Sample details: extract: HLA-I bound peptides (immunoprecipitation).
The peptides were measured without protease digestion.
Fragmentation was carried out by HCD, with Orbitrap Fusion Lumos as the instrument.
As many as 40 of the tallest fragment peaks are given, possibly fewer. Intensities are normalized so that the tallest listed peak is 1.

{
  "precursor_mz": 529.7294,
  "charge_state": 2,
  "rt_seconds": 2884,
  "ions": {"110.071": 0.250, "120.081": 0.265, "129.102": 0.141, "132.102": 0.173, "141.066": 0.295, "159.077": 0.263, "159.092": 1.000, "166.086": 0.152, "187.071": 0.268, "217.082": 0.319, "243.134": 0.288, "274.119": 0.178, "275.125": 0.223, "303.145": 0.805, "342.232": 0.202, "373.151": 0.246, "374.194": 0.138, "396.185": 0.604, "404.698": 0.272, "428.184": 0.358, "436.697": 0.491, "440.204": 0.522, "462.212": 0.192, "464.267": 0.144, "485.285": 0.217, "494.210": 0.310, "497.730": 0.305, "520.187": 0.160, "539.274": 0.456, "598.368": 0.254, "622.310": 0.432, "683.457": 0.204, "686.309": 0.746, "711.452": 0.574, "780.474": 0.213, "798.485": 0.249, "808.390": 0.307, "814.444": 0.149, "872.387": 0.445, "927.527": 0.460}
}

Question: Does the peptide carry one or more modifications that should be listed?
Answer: Yes (oxidation on M4).

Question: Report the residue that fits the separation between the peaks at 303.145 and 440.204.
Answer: The interval measures 137.059 and matches histidine (H), residue mass 137.059.

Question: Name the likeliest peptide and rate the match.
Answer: ADWM(ox)VHHF, 0.99

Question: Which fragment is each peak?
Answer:
y1	166.086
y2	303.145
y3	440.204
y4	539.274
y5	686.309
y6	872.387
y6 2+	436.697
y7 2+	494.210
b2	187.071
b3	373.151
b4	520.187
y5-CH4SO	622.310
y6-CH4SO	808.390
y6-CH4SO 2+	404.698
y7-CH4SO 2+	462.212
a2	159.077
precursor-CH4SO 2+	497.730
internal-HH	275.125
internal-VHH	374.194
imm H	110.071
imm F	120.081
imm W	159.092